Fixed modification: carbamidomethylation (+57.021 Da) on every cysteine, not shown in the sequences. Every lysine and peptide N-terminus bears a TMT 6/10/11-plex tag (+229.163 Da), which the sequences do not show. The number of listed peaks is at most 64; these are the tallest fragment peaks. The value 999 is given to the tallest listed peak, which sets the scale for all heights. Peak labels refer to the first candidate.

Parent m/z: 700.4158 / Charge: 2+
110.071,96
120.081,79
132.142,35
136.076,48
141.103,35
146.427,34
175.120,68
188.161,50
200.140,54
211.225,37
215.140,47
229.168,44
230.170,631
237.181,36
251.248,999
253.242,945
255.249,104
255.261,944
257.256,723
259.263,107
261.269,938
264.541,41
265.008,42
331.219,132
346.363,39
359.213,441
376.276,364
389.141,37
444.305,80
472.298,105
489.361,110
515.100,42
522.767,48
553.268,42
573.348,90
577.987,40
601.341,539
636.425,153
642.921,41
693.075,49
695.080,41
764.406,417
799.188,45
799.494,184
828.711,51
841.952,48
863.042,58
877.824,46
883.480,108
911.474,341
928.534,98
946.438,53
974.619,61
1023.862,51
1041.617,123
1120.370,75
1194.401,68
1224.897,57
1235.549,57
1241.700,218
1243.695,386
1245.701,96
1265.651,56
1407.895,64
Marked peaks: 230.170 = cleaved tag, 601.341 = b3, 359.213 = b1, 764.406 = b4, 376.276 = y1, 911.474 = b5, 799.494 = y4, 636.425 = y3, 331.219 = a1, 1041.617 = y6, 489.361 = y2, 883.480 = a5, 472.298 = b2, 928.534 = y5, 573.348 = a3, 444.305 = a2, 120.081 = imm F, 136.076 = imm Y, 553.268 = int. IEYF
Call: EIEYFIK
Estimated confidence: 75%
Other candidates: ELEYFLK [25%]
Measured neutral mass: 1398.817 Da

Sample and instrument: Sample: Mytilus galloprovincialis. Sample details: run type: fraction series; material: gills; mixed conditions: control, solvent control (acetone) and TDCPP 10 µg/L at 7 and 28 days; extract: high pH reversed-phase peptide fraction; fraction: fraction 5. Enzyme: trypsin. The peptides were measured on LTQ Orbitrap Elite.